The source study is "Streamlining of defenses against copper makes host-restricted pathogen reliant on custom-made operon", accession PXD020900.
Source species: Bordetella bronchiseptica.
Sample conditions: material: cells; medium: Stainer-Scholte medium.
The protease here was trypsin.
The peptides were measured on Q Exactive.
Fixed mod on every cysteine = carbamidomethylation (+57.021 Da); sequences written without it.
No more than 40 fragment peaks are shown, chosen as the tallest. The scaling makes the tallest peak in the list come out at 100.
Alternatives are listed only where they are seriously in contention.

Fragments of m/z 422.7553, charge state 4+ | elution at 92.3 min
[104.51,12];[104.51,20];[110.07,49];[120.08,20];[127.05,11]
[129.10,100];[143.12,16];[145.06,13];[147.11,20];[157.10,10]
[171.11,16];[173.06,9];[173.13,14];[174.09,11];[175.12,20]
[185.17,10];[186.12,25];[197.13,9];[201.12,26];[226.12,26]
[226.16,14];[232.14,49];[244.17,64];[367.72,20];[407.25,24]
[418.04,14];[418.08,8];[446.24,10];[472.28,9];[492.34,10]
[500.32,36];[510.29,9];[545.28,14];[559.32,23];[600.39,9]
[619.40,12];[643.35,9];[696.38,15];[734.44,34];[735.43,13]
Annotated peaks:
110.07,imm(H)
129.10,y1-H2O
147.11,y1
226.16,y2-H2O
244.17,y2
367.72,b6++
407.25,b3
472.28,b8-H2O++
500.32,y5
619.40,b5
734.44,b6
Suggested sequence: RLHLVDLNGAVAGKPK (confidence 0.90)
Modified residues: none; Matched intensity: 46%; Backbone bonds with an ion: 6 of 15; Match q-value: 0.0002; Taxon: Bordetella bronchiseptica; Order taken from the database: R1-H3, L4-V5, L7-V11, A12-K14